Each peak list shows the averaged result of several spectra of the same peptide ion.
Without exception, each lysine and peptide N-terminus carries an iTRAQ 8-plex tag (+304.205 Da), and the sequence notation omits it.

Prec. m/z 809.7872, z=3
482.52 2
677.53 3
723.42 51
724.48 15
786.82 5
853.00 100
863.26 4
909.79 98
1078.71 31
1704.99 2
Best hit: Q(+0.98)LEDALTGMDLVIIPAGIPR, 0.60
Annotated peaks: 723.42 (y7); 1704.99 (b13); 853.00 (b13++); 909.79 (b14++); 1078.71 (b18++); 724.48 (y7 M+1)

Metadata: Material from Arabidopsis thaliana was analysed. How were the ions fragmented? By CID. Low-resolution MS/MS; allow 0.5 m/z on fragment masses.